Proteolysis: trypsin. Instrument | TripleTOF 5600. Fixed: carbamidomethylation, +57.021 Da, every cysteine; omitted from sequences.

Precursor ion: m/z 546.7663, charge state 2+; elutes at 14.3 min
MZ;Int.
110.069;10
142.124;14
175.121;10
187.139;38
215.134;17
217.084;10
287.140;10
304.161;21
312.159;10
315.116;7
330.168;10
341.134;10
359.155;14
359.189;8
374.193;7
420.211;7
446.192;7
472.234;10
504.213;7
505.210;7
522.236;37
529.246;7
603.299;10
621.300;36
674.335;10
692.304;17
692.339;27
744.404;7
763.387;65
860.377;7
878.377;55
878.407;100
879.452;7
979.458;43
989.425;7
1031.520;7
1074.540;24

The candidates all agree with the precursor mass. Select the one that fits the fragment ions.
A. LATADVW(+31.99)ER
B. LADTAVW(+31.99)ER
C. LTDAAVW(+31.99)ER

The answer is C, LTDAAVW(+31.99)ER.

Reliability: 0.90
Marked peaks:
y1: 175.121
internal TD: 217.084
y2-NH3: 287.140
y2: 304.161
b3-H2O: 312.159
b3: 330.168
b5: 472.234
y3-H2O: 504.213
y3-NH3: 505.210
y3: 522.236
y4-H2O: 603.299
y4: 621.300
y5-H2O: 674.335
y5: 692.339
y6: 763.387
y7-H2O: 860.377
y7: 878.407
y8: 979.458